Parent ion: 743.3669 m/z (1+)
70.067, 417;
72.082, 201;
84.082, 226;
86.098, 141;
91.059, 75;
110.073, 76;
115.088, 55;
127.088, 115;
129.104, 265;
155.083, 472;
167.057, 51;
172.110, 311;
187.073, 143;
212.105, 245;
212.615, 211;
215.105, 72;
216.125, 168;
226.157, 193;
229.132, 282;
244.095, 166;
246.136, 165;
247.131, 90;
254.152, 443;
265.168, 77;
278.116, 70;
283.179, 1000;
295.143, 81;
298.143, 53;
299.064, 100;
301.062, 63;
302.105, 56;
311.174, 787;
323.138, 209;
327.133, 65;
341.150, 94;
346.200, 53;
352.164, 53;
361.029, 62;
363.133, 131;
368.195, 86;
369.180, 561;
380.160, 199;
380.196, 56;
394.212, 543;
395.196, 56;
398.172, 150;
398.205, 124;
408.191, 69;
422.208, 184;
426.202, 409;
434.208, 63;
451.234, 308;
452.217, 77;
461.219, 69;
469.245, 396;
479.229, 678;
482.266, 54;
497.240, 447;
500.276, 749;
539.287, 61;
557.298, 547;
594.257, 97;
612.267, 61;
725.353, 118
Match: GEGPGVDL [very strong, 99%]
PTMs: none; Precursor error: +13.3 ppm; Intensity explained: 52%; Backbone bonds with an ion: 6 of 7; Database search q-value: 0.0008; From protein: Nicotinate phosphoribosyltransferase (NAPRT, Q6XQN6); Location: 235-242; Organism: Homo sapiens; Residues the ladder does not order: G1-E2
Peak annotations:
70.067, 417 <imm. P>;
72.082, 201 <imm. V>;
84.082, 226 <n/a>;
86.098, 141 <imm. L/I>;
91.059, 75 <n/a>;
110.073, 76 <n/a>;
115.088, 55 <n/a>;
127.088, 115 <n/a>;
129.104, 265 <n/a>;
155.083, 472 <n/a>;
167.057, 51 <n/a>;
172.110, 311 <n/a>;
187.073, 143 <b2>;
212.105, 245 <int(GPG)>;
212.615, 211 <n/a>;
215.105, 72 <n/a>;
216.125, 168 <n/a>;
226.157, 193 <n/a>;
229.132, 282 <n/a>;
244.095, 166 <b3>;
246.136, 165 <n/a>;
247.131, 90 <y2>;
254.152, 443 <int(PGV)>;
265.168, 77 <n/a>;
278.116, 70 <n/a>;
283.179, 1000 <n/a>;
295.143, 81 <n/a>;
298.143, 53 <n/a>;
299.064, 100 <n/a>;
301.062, 63 <n/a>;
302.105, 56 <n/a>;
311.174, 787 <int(GPGV)>;
323.138, 209 <b4-H2O>;
327.133, 65 <n/a>;
341.150, 94 <b4>;
346.200, 53 <y3>;
352.164, 53 <n/a>;
361.029, 62 <n/a>;
363.133, 131 <n/a>;
368.195, 86 <n/a>;
369.180, 561 <int(PGVD)>;
380.160, 199 <b5-H2O>;
380.196, 56 <n/a>;
394.212, 543 <n/a>;
395.196, 56 <n/a>;
398.172, 150 <b5>;
398.205, 124 <n/a>;
408.191, 69 <n/a>;
422.208, 184 <n/a>;
426.202, 409 <n/a>;
434.208, 63 <n/a>;
451.234, 308 <n/a>;
452.217, 77 <n/a>;
461.219, 69 <n/a>;
469.245, 396 <a6>;
479.229, 678 <b6-H2O>;
482.266, 54 <y5-H2O>;
497.240, 447 <b6>;
500.276, 749 <y5>;
539.287, 61 <y6-H2O>;
557.298, 547 <y6>;
594.257, 97 <b7-H2O>;
612.267, 61 <b7>;
725.353, 118 <parent-H2O>

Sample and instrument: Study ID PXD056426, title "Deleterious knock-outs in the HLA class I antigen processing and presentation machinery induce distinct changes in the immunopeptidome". The sample comes from Homo sapiens. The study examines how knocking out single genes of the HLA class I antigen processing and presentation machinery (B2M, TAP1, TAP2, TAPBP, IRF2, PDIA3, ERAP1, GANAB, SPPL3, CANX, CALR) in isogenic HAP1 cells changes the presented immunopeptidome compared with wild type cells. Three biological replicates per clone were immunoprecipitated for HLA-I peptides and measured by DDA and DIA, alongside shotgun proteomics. Conditions of this sample: strain: HAP1; material: cultured cells; extract: HLA class I immunopeptides (W6/32 immunoprecipitation). The samples were not digested with a protease. For these measurements the instrument was Q Exactive HF and fragmentation was done by HCD.